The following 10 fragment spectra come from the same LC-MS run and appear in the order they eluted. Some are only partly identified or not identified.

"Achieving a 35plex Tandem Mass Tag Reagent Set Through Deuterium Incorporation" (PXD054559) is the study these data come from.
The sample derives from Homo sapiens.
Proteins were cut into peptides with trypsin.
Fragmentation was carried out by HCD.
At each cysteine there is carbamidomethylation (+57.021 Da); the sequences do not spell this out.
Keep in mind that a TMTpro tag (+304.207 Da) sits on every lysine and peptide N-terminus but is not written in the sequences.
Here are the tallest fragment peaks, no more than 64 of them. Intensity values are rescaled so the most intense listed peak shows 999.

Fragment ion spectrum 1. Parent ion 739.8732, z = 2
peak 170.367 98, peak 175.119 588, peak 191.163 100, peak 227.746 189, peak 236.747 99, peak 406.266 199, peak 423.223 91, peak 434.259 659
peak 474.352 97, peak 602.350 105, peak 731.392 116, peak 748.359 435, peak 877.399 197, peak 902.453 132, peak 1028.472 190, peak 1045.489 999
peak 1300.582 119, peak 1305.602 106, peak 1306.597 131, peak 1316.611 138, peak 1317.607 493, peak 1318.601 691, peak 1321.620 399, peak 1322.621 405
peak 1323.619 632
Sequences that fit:
* EPAEGGGLSSDR, 0.90
Share of listed intensity explained: 49%; Bonds covered: 5 of 11; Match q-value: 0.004; Protein's organism: Homo sapiens; Precursor neutral mass: 1477.732 Da
Peak annotations:
y1 175.12
a1 406.27
b1 434.26
b3 602.35
b4 731.39
y8 748.36
y9 877.40
b7 902.45
y11-NH3 1028.47
y11 1045.49

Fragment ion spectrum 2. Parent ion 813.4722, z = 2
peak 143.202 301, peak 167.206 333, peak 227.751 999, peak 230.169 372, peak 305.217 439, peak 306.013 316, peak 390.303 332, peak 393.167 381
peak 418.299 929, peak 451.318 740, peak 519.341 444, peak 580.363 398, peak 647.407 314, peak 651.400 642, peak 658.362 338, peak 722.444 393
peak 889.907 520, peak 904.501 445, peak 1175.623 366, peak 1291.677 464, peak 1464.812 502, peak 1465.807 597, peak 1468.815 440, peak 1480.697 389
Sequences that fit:
* LTQQEAAEK, 0.99
Share of listed intensity explained: 48%; Bonds covered: 7 of 8; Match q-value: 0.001; Protein's organism: Homo sapiens; Precursor neutral mass: 1624.930 Da
Peak annotations:
cleaved tag 305.22
a1 390.30
b1 418.30
y1 451.32
b2 519.34
y2 580.36
b3 647.41
y3 651.40
y4 722.44
b5 904.50
b8 1175.62

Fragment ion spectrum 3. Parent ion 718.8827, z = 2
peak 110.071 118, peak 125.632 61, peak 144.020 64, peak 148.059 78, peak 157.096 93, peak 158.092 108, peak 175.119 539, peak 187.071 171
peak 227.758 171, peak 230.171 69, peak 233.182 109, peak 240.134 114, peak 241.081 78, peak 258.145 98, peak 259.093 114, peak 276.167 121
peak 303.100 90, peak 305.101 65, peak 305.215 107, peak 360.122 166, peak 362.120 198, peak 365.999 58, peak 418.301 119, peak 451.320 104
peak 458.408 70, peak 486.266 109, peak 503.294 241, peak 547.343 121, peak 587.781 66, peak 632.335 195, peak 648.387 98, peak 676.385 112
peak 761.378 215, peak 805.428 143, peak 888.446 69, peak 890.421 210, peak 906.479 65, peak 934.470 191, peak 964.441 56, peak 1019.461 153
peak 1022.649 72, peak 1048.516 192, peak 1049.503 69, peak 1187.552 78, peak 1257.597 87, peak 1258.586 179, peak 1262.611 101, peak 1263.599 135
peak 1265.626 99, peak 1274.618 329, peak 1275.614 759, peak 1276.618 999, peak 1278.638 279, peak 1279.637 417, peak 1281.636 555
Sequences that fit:
* LEEEENLTR, 0.99
Share of listed intensity explained: 32%; Bonds covered: 8 of 8; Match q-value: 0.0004; Protein's organism: Homo sapiens; Precursor neutral mass: 1435.751 Da
Peak annotations:
y1-NH3 158.09
y1 175.12
y2 276.17
cleaved tag 305.22
b1 418.30
y4-NH3 486.27
y4 503.29
b2 547.34
y5 632.34
a3 648.39
b3 676.39
y6 761.38
b4 805.43
y7 890.42
a5 906.48
b5 934.47
y8 1019.46
b6 1048.52

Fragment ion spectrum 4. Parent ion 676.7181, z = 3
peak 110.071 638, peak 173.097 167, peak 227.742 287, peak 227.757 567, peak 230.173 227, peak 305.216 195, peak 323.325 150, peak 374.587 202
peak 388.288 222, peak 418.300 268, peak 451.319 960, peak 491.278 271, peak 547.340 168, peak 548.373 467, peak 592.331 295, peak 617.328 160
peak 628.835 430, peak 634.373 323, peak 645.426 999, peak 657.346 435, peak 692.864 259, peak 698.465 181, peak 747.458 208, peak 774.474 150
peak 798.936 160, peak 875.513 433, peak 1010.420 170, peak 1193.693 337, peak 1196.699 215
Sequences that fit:
* ELSLQQHDGAPPK, 0.98
Share of listed intensity explained: 46%; Bonds covered: 7 of 12; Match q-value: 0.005; Protein's organism: Homo sapiens; Precursor neutral mass: 2027.132 Da
Peak annotations:
immonium H 110.07
cleaved tag 305.22
y1 451.32
b2 547.34
y2 548.37
b3 634.37
y3 645.43
b4 747.46
b5 875.51

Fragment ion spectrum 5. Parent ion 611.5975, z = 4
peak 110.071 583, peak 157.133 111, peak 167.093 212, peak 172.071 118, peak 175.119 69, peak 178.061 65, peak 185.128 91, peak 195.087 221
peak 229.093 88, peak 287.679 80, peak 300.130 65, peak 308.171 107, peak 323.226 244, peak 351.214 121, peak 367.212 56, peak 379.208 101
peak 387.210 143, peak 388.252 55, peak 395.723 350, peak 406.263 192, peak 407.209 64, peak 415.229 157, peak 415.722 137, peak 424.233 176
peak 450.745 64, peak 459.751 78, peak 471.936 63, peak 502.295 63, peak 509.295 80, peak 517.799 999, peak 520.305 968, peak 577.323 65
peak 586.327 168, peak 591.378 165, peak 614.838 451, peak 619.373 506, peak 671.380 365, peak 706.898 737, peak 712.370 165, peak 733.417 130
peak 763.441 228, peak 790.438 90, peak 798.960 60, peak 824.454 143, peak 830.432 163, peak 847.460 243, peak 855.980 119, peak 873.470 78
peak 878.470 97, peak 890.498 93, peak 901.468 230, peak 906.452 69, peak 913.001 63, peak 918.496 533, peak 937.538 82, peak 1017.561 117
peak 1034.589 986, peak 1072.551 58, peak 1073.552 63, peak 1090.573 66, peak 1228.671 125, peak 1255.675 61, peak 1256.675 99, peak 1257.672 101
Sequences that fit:
* AQADEVLQLREELEALRR, 0.60
* something unlisted, 0.40
Precursor neutral mass: 2442.361 Da
Peak annotations:
y1 175.12
y12^3+ 509.30
y9-H2O^2+ 577.32
y9^2+ 586.33
y11^2+ 706.90
y12^2+ 763.44
b9-NH3 1255.68

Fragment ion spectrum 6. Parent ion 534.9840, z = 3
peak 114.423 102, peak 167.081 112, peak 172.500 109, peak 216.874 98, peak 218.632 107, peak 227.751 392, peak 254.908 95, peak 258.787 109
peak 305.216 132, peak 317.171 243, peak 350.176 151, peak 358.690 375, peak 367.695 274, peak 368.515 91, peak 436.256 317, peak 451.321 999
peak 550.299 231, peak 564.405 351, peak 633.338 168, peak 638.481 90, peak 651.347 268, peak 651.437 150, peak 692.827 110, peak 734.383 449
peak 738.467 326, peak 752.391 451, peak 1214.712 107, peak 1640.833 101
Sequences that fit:
* MNTTLSSLK, 0.99
Share of listed intensity explained: 59%; Bonds covered: 8 of 8; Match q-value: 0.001; Protein's organism: Homo sapiens; Precursor neutral mass: 1601.930 Da
Peak annotations:
cleaved tag 305.22
b1 436.26
y1 451.32
b2 550.30
y2 564.41
b3-H2O 633.34
b3 651.35
y3 651.44
b4-H2O 734.38
y4 738.47
b4 752.39

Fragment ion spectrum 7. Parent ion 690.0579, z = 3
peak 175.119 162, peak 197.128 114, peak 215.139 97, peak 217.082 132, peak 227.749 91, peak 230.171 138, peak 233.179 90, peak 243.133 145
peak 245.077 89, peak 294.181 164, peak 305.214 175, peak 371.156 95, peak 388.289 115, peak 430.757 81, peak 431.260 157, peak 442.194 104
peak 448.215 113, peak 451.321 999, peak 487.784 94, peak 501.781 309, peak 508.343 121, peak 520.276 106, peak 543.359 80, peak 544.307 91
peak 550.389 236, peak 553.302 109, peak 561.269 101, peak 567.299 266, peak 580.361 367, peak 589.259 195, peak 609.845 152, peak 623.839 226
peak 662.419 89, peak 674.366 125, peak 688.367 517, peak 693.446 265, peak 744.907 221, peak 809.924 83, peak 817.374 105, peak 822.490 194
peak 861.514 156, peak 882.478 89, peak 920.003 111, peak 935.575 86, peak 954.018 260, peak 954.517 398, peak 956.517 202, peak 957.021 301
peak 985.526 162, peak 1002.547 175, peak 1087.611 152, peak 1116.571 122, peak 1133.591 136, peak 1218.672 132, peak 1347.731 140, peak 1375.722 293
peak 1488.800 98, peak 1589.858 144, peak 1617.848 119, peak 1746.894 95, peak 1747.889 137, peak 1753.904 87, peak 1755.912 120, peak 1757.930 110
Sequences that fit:
* VRPSEEMLELEK, 0.99
Share of listed intensity explained: 50%; Bonds covered: 6 of 11; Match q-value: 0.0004; Protein's organism: Homo sapiens; Precursor neutral mass: 2067.152 Da
Peak annotations:
LE-CO internal 215.14
SE internal 217.08
LE internal 243.13
cleaved tag 305.21
y1 451.32
b6^2+ 501.78
b2-NH3 543.36
b7^2+ 567.30
y2 580.36
b8^2+ 623.84
b9^2+ 688.37
y3 693.45
b10^2+ 744.91
y4 822.49
y5 935.58
b6-NH3 985.53
b6 1002.55
b7-NH3 1116.57
b7 1133.59
a9 1347.73
b9 1375.72
b10 1488.80
a11 1589.86
b11 1617.85

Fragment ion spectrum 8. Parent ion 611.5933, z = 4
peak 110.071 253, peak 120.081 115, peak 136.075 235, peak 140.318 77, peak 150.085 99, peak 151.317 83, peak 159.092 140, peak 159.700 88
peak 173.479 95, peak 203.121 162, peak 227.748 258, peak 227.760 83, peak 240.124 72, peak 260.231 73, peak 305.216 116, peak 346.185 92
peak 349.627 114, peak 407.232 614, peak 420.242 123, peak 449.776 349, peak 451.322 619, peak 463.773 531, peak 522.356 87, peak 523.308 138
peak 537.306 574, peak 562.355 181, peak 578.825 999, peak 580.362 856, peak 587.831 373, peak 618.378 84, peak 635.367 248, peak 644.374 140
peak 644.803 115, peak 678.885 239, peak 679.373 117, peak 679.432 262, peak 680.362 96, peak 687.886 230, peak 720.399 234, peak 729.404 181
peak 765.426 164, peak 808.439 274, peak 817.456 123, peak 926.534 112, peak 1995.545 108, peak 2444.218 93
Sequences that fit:
* VNTHGIFTISTASMVEK, 0.99
Share of listed intensity explained: 70%; Bonds covered: 10 of 16; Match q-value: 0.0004; Protein's organism: Homo sapiens; Precursor neutral mass: 2442.344 Da
Peak annotations:
immonium H 110.07
immonium F 120.08
cleaved tag 305.22
b5^2+ 407.23
y1 451.32
b6^2+ 463.77
b7^2+ 537.31
y2-H2O 562.36
y8^2+ 578.83
y2 580.36
b8^2+ 587.83
y9^2+ 635.37
b9^2+ 644.37
b10-H2O^2+ 678.89
b10-NH3^2+ 679.37
y3 679.43
b10^2+ 687.89
b11-H2O^2+ 729.40
b12-NH3^2+ 765.43
b13-H2O^2+ 808.44
b13^2+ 817.46
b6 926.53

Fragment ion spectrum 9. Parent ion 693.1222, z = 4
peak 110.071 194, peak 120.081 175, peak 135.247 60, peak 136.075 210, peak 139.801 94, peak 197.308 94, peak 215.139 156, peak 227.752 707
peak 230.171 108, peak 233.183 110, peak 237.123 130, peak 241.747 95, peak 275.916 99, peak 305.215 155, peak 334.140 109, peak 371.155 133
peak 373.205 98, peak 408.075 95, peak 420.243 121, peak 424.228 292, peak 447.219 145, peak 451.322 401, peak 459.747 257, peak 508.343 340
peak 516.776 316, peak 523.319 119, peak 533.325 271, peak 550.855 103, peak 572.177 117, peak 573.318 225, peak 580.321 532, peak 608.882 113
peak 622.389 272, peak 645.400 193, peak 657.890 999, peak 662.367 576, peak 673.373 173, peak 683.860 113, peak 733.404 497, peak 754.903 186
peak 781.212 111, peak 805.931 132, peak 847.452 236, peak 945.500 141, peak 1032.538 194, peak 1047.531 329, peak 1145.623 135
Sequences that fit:
* DIEANAEITYSIISGNEHGK, 0.99
Share of listed intensity explained: 48%; Bonds covered: 14 of 19; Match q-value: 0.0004; Protein's organism: Homo sapiens; Precursor neutral mass: 2768.460 Da
Peak annotations:
immonium H 110.07
immonium Y 136.08
IT internal 215.14
cleaved tag 305.22
b1 420.24
y1 451.32
y2 508.34
y7^2+ 516.78
b2 533.33
y8^2+ 573.32
y3 645.40
b3 662.37
y10^2+ 673.37
b4 733.40
y11^2+ 754.90
b5 847.45
y6 945.50
y7 1032.54
b7 1047.53
y8 1145.62

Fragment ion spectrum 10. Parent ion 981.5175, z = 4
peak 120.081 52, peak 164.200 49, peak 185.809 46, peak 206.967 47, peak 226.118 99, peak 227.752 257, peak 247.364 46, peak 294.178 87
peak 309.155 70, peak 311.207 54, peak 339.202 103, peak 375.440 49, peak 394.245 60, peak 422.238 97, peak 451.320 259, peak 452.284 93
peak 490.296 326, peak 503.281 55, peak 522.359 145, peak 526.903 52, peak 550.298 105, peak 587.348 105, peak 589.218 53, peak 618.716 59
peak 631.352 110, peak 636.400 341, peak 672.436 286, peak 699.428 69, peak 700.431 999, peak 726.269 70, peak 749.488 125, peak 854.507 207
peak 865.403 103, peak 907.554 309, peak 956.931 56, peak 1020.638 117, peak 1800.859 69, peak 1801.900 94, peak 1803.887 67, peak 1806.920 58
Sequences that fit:
* GGAPLPGPGLQGEEEQGEGDQQEPQLLGTINAK, 0.90
Share of listed intensity explained: 70%; Bonds covered: 10 of 32; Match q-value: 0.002; Protein's organism: Homo sapiens; Precursor neutral mass: 3922.041 Da
Peak annotations:
PQ internal 226.12
PGPG internal 309.16
PQL internal 339.20
PGPGL internal 422.24
y1 451.32
PQLL internal 452.28
b3 490.30
y2 522.36
PGPGLQ internal 550.30
b4 587.35
y3 636.40
a5 672.44
b5 700.43
y4 749.49
b7 854.51
y6 907.55
y7 1020.64